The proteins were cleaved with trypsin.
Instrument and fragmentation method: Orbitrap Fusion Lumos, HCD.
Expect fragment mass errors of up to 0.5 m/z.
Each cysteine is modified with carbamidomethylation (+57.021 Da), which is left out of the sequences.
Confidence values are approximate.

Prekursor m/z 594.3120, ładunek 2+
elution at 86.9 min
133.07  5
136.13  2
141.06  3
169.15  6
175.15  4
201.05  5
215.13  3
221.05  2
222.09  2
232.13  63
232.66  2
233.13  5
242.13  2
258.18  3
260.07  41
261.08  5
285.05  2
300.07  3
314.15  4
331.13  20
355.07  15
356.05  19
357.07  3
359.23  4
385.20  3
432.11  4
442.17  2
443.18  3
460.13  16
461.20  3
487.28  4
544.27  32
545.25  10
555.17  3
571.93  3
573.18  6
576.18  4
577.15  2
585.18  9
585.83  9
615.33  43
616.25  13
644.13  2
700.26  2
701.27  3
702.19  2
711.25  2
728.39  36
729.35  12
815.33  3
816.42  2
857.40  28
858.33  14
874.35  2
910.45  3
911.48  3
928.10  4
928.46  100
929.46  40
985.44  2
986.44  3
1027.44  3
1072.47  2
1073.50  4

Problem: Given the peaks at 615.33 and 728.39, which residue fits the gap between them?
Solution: The separation is 113.06, consistent with leucine or isoleucine (L/I) at residue mass 113.08.

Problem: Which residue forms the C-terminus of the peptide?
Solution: It is arginine (R).

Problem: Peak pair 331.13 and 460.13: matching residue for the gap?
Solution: The gap comes to 129.00. The residue that fits is glutamate (E), residue mass 129.04.

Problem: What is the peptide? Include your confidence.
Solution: CVAELAGQALR
Certainty: 0.99

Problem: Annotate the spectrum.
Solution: 133.07 is a1, 175.15 is y1, 232.13 is a2, 242.13 is b2-H2O, 260.07 is b2, 331.13 is b3, 359.23 is y3, 432.11 is a4, 442.17 is b4-H2O, 460.13 is b4, 461.20 is b4 13C, 487.28 is y4, 544.27 is y5, 545.25 is y5 13C, 555.17 is b5-H2O, 573.18 is b5, 585.18 is prec-H2O++, 615.33 is y6, 616.25 is y6 13C, 644.13 is b6, 701.27 is b7, 728.39 is y7, 729.35 is y7 13C, 857.40 is y8, 858.33 is y8 13C, 910.45 is y9-H2O, 911.48 is y9-NH3, 928.46 is y9, 929.46 is y9 13C, 985.44 is a10